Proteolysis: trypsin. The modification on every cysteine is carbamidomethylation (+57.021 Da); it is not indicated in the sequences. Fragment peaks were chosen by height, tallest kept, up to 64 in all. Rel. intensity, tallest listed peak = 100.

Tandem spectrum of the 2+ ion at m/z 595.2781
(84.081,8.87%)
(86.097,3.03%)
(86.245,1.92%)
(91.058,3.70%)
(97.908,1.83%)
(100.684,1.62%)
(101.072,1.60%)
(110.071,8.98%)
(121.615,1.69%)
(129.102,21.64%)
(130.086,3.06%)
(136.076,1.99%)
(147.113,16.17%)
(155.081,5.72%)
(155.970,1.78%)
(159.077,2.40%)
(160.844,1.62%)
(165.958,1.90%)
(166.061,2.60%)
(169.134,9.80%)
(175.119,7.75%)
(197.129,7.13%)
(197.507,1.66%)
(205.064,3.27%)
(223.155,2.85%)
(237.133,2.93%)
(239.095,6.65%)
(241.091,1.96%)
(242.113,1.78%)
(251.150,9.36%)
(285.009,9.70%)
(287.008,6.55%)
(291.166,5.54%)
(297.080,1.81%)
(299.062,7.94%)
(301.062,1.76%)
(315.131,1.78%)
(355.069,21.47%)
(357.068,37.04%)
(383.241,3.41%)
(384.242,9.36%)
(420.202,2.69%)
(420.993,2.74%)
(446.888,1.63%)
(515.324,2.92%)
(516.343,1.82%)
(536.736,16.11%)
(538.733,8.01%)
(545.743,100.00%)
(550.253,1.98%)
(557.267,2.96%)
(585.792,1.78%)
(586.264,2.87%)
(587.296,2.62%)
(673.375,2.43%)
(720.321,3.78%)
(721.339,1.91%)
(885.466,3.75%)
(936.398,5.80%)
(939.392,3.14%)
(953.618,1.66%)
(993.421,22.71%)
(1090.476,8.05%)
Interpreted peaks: y1 +K = 147.113, y3 +GS = 291.166, y4 +E = 420.202, y5 +H = 557.267, y6 +Y = 720.321, y8 +SE = 936.398, y9 +G = 993.421, y10 +P = 1090.476, y10++ = 545.743, b2 +VP = 197.129, y1-H2O = 129.102, y1-NH3 = 130.086, y10-H2O++ = 536.736, a2 = 169.134, precursor-H2O++ = 586.264, int PG = 155.081, int PGS = 242.113, imm. K-NH3 = 84.081, imm. H = 110.071, imm. Y = 136.076
Proposed peptide: VPGSEYHEGSK
Confidence in the match: 0.99
Other possibilities: nothing close
Mods: none | Formula: C51H76N14O19 | Monoisotopic mass: 1188.5411 Da | Mass error: +0.4 ppm | Matched intensity: 56% | Backbone bonds with an ion: 8 of 10 | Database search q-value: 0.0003 | Precursor neutral mass: 1188.542 Da